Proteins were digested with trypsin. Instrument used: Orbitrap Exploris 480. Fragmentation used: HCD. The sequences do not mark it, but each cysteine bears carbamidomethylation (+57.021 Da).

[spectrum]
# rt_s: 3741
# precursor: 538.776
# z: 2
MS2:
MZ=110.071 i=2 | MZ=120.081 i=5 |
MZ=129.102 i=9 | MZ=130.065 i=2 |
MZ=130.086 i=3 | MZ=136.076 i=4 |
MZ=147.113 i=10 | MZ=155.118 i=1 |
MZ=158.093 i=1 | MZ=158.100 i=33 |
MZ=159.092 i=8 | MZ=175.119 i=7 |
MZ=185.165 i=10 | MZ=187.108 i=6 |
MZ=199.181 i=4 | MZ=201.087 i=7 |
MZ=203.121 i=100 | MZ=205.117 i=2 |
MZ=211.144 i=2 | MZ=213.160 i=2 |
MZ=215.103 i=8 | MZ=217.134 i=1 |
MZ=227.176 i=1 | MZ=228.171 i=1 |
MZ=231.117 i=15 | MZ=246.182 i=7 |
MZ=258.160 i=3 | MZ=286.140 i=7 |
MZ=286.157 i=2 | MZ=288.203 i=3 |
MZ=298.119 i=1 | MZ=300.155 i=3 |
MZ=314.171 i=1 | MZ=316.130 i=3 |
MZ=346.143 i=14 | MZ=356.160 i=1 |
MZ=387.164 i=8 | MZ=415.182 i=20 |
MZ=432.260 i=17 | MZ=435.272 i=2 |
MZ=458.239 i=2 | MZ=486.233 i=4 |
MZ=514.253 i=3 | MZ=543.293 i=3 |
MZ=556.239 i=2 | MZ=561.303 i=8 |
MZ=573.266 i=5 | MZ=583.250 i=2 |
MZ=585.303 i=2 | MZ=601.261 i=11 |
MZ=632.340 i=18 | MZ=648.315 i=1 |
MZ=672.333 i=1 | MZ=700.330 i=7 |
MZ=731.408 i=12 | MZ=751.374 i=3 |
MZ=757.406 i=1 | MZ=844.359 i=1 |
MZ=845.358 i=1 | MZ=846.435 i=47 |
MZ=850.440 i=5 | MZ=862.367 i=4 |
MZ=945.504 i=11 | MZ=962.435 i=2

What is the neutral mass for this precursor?
Computed: 1075.537 Da. Method: (m/z − 1.00728) × 2.

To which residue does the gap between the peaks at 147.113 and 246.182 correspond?
The two peaks differ by 99.069; this matches valine (V), residue mass 99.068.

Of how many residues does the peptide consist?
The peptide has 9 residues.

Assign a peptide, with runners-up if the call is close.
MVDVAEWVK, probability 99%

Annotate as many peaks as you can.
  147.113 y1
  246.182 y2
  432.260 y3
  561.303 y4
  632.340 y5
  731.408 y6
  846.435 y7
  945.504 y8
  231.117 b2
  346.143 b3
  129.102 y1-H2O
  130.086 y1-NH3
  228.171 y2-H2O
  543.293 y4-H2O
  203.121 a2
  187.108 internal-VD-CO
  201.087 internal-AE
  215.103 internal-VD
  258.160 internal-WV-CO
  286.140 internal-DVA
  286.157 internal-WV
  298.119 internal-EW-H2O
  300.155 internal-VAE
  314.171 internal-VDV
  316.130 internal-EW
  387.164 internal-AEW
  415.182 internal-DVAE
  486.233 internal-VAEW
  159.092 immonium W